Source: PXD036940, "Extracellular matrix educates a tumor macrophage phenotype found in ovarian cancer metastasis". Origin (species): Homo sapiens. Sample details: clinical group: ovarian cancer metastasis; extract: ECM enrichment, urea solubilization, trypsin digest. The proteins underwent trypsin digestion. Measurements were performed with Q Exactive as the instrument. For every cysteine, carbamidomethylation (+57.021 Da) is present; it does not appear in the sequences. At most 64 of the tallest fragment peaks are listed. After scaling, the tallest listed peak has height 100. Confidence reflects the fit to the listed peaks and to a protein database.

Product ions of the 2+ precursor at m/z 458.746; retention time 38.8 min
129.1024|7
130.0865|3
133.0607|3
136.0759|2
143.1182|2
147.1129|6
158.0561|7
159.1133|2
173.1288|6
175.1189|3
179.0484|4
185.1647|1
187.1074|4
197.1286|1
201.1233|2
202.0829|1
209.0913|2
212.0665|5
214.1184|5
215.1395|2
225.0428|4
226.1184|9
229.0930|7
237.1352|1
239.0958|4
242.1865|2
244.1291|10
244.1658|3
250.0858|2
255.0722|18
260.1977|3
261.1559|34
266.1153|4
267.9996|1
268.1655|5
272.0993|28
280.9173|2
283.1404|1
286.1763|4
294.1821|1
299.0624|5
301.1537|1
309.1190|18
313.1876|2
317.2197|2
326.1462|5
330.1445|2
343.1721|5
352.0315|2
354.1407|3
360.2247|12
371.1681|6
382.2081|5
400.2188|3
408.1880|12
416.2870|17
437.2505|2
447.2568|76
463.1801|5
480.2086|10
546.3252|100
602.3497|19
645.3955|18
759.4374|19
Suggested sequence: [Carbamyl]-NNVVSVNK 0.85
Mods: carbamylation on the N-terminus; Molecular formula: C37H65N13O14; Calculated mass: 915.4774 Da; Bond coverage: 7 of 7; Protein: Transforming growth factor-beta-induced protein ig-h3 (TGFBI, Q15582); Residues: 603-610; Residues the ladder does not order: none
Fragment ions: 129.1024 y1-H2O+; 130.0865 y1-NH3+; 147.1129 y1+; 158.0561 b1+; 159.1133 internal VS-CO; 187.1074 internal VS; 214.1184 internal NV; 244.1291 y2-NH3+; 255.0722 b2-NH3+; 261.1559 y2+; 268.1655 internal VVS-H2O; 272.0993 b2+; 283.1404 internal SVN-H2O; 286.1763 internal VVS; 301.1537 internal SVN; 313.1876 internal NVV; 343.1721 a3+; 354.1407 b3-NH3+; 360.2247 y3+; 371.1681 b3+; 400.2188 internal NVVS; 447.2568 y4+; 546.3252 y5+; 645.3955 y6+; 759.4374 y7+